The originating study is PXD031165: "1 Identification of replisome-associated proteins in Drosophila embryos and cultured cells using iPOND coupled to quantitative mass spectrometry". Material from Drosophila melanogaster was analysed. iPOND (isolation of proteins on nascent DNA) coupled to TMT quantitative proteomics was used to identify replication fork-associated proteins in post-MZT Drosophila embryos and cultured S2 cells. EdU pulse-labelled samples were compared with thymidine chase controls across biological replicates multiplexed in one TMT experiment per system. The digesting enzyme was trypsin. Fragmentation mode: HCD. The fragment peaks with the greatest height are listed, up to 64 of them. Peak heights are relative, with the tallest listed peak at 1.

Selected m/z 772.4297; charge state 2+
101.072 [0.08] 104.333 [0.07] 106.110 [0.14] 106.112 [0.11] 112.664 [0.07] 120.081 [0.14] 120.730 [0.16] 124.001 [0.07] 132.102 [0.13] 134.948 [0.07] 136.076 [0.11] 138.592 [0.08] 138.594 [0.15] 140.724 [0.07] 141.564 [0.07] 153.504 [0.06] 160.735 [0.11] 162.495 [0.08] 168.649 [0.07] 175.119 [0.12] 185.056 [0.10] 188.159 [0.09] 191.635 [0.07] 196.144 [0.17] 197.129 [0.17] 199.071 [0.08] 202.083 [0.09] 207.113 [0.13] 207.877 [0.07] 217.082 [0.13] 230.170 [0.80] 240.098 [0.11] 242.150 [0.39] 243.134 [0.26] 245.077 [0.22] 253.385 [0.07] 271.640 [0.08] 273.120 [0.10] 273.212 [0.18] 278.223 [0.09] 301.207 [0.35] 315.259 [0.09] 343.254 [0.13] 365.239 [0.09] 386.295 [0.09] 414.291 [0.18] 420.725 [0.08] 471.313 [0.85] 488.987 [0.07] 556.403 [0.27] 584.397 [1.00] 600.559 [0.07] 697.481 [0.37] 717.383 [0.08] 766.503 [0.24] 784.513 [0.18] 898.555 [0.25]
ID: [+229.1629]-ALGLLSNAADEQL
Confidence in the match: 0.99
PTMs: a TMT 6/10/11-plex tag on the N-terminus
Theoretical neutral mass: 1542.8456 Da
Precursor mass error: -0.5 ppm
Backbone bonds with an ion: 8 of 12
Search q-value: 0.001
Source protein: DNA replication licensing factor Mcm3 (Mcm3, Q9XYU1)
Residues: 59-71
Precursor neutral mass: 1542.845 Da
Termini: one end was not made by the enzyme
Marked peaks: y1 132.10, b1 301.21, b2 414.29, b3 471.31, b4 584.40, b5 697.48, b6 784.51, b7 898.56, y2-H2O 242.15, y2-NH3 243.13, b6-H2O 766.50, a1 273.21, a2 386.30, a4 556.40, internal-SN 202.08, internal-DE-CO 217.08, internal-DE 245.08, internal-SNA 273.12, imm(Q) 101.07, cleaved tag 230.17